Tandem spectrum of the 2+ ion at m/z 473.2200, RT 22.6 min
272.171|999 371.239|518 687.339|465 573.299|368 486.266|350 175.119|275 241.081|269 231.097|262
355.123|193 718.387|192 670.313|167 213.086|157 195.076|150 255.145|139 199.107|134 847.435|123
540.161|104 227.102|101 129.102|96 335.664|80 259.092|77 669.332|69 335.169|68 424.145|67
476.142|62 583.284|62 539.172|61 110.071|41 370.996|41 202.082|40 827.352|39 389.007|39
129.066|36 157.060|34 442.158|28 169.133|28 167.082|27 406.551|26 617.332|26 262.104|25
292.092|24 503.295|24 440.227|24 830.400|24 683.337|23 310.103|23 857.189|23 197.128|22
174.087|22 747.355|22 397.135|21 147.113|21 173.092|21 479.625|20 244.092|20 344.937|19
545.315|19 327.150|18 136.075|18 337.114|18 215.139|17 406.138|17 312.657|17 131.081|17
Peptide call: EENSDVPR
Confidence: very likely, 90%
Could also be: none
Monoisotopic mass: 944.4199 Da
Mass error: +5.8 ppm
Bonds covered: 6 of 7
Taxon: Homo sapiens
Observed mass: 944.425 Da
Interpreted peaks: 175.12: y1 | 272.17: y2 | 371.24: y3 | 486.27: y4 | 573.30: y5 | 687.34: y6 | 259.09: b2 | 255.15: y2-NH3 | 669.33: y6-H2O | 670.31: y6-NH3 | 335.17: y6-H2O++ | 335.66: y6-NH3++ | 241.08: b2-H2O | 355.12: b3-H2O | 442.16: b4-H2O | 231.10: a2 | 169.13: int. VP-CO | 174.09: int. NS-CO | 197.13: int. VP | 202.08: int. NS | 244.09: int. EN

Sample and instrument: Species sampled: Homo sapiens. Protein cleavage by trypsin. Method used for fragmentation: HCD.